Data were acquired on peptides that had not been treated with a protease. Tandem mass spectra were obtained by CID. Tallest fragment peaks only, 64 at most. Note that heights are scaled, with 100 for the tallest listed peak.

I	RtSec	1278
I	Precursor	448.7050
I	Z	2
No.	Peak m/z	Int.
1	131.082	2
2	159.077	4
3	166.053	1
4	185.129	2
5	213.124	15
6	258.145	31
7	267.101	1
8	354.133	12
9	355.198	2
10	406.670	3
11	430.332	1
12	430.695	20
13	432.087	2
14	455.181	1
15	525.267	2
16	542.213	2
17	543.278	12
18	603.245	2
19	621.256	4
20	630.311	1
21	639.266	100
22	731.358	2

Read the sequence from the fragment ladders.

Given a precursor m/z of 448.7050 and a charge of 2+, the neutral mass equals 895.395 Da.

y-ion series, C-terminus onward, starting at 19.018 (water plus a proton):
y1 166.053: +147.035 = M(+15.99)
y2 267.101: +101.048 = T
y3 354.133: +87.032 = S
y4 455.181: +101.048 = T
y5 542.213: +87.032 = S
y6 639.266: +97.053 = P
Final y -> MH+: 257.14 = perhaps E + K, or R + T (order unknown)

b series | from N-terminus | start H+ (1.007):
b2 159.077: +158.070 = perhaps A + S, or G + T (order unknown)
b3 258.145: +99.068 = V
b4 355.198: +97.053 = P
b6 543.278: +188.080 = perhaps G + M, or S + T (order unknown)
b7 630.311: +87.033 = S
b8 731.358: +101.047 = T
Mass difference, last b ion to MH+ minus H2O: 147.03 = M(+15.99)

Reading, N- to C-terminus: [gap 158.070]VPSTSTM[+15.9949] (unresolved stretches are given as masses).

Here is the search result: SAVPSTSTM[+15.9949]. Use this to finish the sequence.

Gap 158.070 -> SA (158.069)
Peptide mass: 895.396 Da (calculated).

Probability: 99%
Annotation:
ion	m/z
y6	639.266
b3	258.145
b6	543.278
y3	354.133
b2	159.077
y6-18	621.256
y5	542.213
a2	131.082
b6-18	525.267
b4	355.198
b8	731.358
y2	267.101
y4	455.181
y1	166.053
b7	630.311